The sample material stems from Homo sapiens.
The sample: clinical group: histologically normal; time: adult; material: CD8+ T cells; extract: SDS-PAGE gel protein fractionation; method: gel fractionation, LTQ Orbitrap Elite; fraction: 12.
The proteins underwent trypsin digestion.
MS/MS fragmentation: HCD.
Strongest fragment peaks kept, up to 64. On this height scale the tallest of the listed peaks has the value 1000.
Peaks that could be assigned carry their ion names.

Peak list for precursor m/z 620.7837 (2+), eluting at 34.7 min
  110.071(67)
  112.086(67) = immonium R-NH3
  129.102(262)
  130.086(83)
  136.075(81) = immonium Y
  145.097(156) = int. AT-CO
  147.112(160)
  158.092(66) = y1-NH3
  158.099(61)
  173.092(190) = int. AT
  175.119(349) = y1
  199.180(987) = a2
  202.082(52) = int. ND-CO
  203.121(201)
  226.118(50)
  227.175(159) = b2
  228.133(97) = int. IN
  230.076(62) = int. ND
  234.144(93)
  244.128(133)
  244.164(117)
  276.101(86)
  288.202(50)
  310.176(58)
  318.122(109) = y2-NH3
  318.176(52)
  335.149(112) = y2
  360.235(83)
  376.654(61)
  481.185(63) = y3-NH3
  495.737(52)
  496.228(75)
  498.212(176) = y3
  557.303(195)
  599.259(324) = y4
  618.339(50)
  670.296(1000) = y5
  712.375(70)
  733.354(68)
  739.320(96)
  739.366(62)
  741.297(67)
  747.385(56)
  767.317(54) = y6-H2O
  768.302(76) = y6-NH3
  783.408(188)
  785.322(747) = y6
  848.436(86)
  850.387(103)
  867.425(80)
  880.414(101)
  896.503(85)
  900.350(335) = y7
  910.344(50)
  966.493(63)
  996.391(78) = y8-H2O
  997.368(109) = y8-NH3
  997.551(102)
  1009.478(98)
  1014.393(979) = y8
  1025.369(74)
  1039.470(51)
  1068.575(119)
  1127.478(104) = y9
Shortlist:
- IINDN[+0.9840]ATYC[+57.0215]R (high, 99%)
Mods: deamidation on N5 and carbamidomethylation on C9
Monoisotopic mass: 1239.5554 Da
Backbone bonds with an ion: 9 of 9
Organism: Homo sapiens
Measured neutral mass: 1239.553 Da